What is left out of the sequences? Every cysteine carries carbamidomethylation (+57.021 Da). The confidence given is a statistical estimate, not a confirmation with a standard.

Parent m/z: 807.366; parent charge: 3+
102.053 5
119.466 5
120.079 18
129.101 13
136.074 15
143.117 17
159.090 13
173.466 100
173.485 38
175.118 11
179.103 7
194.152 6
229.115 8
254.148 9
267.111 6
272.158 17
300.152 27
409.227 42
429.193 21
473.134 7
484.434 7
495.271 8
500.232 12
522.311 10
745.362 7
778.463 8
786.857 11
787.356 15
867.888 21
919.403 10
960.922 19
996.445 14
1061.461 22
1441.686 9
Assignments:
a(1)	102.053
Y immonium	136.074
W immonium	159.090
y(1)	175.118
a(3)	272.158
b(3)	300.152
y(3)	409.227
b(4)	429.193
b(5)	500.232
y(4)	522.311
y(6)	778.463
y(14)++	867.888
y(15)++	960.922
y(16)++	996.445
Top candidate: [Acetyl]-SGIEAWYMDESSEDQKLPHR
ID confidence: 90%
PTMs: acetylation on the N-terminus; Formula: C104H154N28O37S; Calculated monoisotopic mass: 2419.0750 Da; Explained intensity: 42%; Protein: 1,2-dihydroxy-3-keto-5-methylthiopentene dioxygenase (H4Q32_011528, A0ABQ8LVV5); Residues: 2-21; Organism: Labeo rohita; Measured neutral mass: 2419.076 Da

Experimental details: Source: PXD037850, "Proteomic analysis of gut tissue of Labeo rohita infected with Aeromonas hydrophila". Sample: Labeo rohita. Sample conditions: material: intestine tissue; treatment: vehicle (PBS injection); time: 48 hours post infection. Digest: trypsin. Instrument: Orbitrap Fusion (fragmentation by HCD).